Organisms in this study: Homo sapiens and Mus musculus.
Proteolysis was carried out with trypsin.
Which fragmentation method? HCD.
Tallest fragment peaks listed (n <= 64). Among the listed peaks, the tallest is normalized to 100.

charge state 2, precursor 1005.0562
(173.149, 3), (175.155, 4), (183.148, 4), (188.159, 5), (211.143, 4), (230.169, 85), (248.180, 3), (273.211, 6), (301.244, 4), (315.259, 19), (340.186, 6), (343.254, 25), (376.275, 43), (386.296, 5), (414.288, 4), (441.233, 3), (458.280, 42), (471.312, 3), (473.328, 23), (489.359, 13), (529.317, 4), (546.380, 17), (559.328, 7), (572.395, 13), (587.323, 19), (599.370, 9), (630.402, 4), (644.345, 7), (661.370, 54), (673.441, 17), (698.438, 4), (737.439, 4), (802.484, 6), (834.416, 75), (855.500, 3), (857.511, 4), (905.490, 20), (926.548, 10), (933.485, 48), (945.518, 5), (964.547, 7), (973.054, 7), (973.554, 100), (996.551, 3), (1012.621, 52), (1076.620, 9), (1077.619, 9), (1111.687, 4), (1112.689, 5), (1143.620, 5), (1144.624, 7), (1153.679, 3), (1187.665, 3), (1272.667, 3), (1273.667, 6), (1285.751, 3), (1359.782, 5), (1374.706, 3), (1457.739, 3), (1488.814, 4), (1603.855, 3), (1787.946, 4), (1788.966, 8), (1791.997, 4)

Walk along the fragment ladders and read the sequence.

The precursor ion at m/z 1005.0562 carries charge 2+, so its neutral mass is 2008.098 Da.

y fragments, read from the C-terminus, starting with one water and one proton (19.018):
y1 376.275: +357.257 = K(+229.16)
y2 489.359: +113.084 = L/I
y4 737.439: +248.080 = a gap (could be M(+15.99) + T, in either order)
y(n) 1076.620: +339.181 = an unread stretch
From the last y ion up to MH+: 932.49 = an unread stretch

The b-ion series, read from the N-terminus, with a start of 1.007 (one proton):
b1 343.254: +342.247 = L/I with the terminal +229.16
b2 458.280: +115.026 = D
b3 587.323: +129.043 = E
b4 644.345: +57.022 = G
b5 834.416: +190.071 = W(+3.99)
b6 933.485: +99.069 = V
b8 1143.620: +210.135 = a gap (could be L/I + P, in either order)
b9 1272.667: +129.047 = E

Combined: (tmt)-LDEGW(kyn)V[gap 210.135]E[gap 248.080]LK(tmt). These steps give only the mass of each gap. Each L may be isoleucine.

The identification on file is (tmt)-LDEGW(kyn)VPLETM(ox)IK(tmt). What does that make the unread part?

Gap 210.135 -> PL (210.137)
Gap 248.080 -> TM(ox) (248.083)
The whole peptide comes to 2008.096 Da, against 2008.098 measured.

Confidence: 0.90
Peak assignments: 230.169: cleaved tag, 834.416: b5, 1012.621: y7-64, 933.485: b6, 376.275: y1, 458.280: b2, 343.254: b1, 905.490: a6, 315.259: a1, 587.323: b3, 673.441: y4-64, 489.359: y2, 572.395: y3-64, 1077.619: y7 13C, 1076.620: y7, 973.054: p-64^2+, 559.328: a3, 644.345: b4, 340.186: int(PLE), 802.484: y5-64, 1112.689: y8-64 13C, 1143.620: b8, 1111.687: y8-64, 737.439: y4, 441.233: int(PLET), 1272.667: b9